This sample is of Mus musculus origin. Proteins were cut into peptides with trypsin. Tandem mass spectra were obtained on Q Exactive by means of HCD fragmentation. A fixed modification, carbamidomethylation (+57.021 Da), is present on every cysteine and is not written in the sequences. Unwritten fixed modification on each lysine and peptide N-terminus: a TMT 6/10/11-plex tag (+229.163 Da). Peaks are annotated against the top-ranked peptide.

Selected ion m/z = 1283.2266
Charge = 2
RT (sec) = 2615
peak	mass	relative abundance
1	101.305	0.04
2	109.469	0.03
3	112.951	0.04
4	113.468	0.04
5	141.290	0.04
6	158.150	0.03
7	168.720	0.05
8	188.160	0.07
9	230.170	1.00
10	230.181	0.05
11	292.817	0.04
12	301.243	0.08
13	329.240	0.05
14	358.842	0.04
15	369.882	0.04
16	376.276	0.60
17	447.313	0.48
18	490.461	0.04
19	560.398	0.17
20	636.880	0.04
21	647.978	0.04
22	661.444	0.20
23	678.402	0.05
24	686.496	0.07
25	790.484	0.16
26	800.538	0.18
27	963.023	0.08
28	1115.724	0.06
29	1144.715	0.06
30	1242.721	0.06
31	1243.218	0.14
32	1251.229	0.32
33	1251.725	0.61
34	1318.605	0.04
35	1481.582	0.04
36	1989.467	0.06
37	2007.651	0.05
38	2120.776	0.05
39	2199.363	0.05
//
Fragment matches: whole tag (230.17) | a1 (301.24) | b1 (329.24) | y1 (376.28) | y2 (447.31) | y3 (560.40) | y4 (661.44) | b2 (686.50) | y5 (790.48) | b3 (800.54) | prec-CH4SO++ (1251.23) | prec-CH4SO++ isotope (1251.73)
Sequences that fit: {"VKNLTEEM[+15.9949]AGLDETIAK": "99%"}
PTMs: oxidation on M8; Elemental formula: C103[13C]12H196N23[15N]3O36S; Theoretical neutral mass: 2564.4340 Da; Precursor error: +1.8 ppm; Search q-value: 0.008